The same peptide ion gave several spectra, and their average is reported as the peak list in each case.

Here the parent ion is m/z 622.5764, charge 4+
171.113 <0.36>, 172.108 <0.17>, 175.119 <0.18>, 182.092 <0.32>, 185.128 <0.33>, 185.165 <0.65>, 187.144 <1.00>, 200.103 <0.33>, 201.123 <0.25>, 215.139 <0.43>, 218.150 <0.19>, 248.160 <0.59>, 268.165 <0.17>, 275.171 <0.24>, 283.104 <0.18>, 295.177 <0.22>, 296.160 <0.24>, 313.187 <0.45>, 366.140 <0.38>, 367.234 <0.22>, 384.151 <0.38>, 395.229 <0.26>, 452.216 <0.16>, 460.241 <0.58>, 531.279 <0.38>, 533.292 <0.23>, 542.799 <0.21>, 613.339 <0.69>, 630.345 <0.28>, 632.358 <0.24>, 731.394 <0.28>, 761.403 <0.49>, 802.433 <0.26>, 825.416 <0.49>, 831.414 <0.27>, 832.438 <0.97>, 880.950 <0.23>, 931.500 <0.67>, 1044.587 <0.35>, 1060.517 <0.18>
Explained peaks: {"248.160": "y_2 +TK", "460.241": "y_4 +PD", "531.279": "y_5 +A", "630.345": "y_6 +V", "831.414": "y_16 2+", "880.950": "y_17 2+ +V", "283.104": "b_3-H2O", "384.151": "b_4-H2O", "268.165": "internal VAP"}
Putative peptide: EGNTLVIVTADHAHASQIVAPDTK, fairly confident, 90%
Modifications: none
Calculated monoisotopic mass: 2486.2765 Da
Bond coverage: 6 of 23
Protein match: Alkaline phosphatase (phoA, P00634)

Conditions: Taxonomy: Escherichia coli. The method of fragmentation was HCD.